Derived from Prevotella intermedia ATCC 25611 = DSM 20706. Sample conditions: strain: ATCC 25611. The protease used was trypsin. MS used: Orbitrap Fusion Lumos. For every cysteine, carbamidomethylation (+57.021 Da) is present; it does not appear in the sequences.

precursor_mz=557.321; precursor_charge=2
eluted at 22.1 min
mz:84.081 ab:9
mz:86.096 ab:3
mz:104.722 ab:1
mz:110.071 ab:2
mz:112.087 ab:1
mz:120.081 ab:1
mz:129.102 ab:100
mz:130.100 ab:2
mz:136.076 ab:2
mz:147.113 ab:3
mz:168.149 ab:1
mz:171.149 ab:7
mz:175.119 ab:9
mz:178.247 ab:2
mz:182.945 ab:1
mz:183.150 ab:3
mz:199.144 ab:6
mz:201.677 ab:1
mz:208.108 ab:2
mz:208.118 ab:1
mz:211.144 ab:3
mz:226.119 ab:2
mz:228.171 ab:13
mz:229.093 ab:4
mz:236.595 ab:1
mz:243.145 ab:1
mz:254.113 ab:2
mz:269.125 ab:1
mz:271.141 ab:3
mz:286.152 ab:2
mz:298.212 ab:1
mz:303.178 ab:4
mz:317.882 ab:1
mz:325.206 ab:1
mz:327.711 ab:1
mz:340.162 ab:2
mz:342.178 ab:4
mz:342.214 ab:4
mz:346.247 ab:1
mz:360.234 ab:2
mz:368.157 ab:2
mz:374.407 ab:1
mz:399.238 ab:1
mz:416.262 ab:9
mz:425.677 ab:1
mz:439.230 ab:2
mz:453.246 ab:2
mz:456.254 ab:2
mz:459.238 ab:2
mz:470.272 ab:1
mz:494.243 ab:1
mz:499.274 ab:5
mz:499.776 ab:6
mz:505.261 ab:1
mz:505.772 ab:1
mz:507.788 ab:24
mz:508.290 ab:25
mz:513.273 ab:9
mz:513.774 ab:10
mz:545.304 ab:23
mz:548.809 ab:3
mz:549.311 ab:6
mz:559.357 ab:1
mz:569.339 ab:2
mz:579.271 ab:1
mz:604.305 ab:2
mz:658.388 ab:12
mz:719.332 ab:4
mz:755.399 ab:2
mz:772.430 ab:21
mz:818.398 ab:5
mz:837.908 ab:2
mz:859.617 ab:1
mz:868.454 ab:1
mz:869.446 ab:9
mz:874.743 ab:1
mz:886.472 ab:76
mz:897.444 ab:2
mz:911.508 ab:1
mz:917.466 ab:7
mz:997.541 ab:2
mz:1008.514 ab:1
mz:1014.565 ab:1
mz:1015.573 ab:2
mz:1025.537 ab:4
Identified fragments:
84.081 → immonium K-NH3
86.096 → immonium L/I
112.087 → immonium R-NH3
175.119 → y1
211.144 → b2-NH3
228.171 → b2
229.093 → int. NN
243.145 → int. KN
286.152 → y2-NH3
303.178 → y2
342.178 → int. NNI
342.214 → b3
399.238 → y3-NH3
416.262 → y3
439.230 → b4-NH3
456.254 → b4
470.272 → b8 2+
499.274 → y8-NH3 2+
499.776 → y8-NH3 2+ iso1
507.788 → y8 2+
508.290 → y8 2+ iso1
545.304 → y4
548.809 → prec-NH3 2+
569.339 → b5
658.388 → y5
755.399 → y6-NH3
772.430 → y6
869.446 → y7-NH3
886.472 → y7
997.541 → y8-NH3
1014.565 → y8
1015.573 → y8 iso1
ID: VKNNIELQR
Assignment confidence: 99%
Calculated monoisotopic mass: 1112.6302 Da
Measured neutral mass: 1112.627 Da
Order taken from the database: none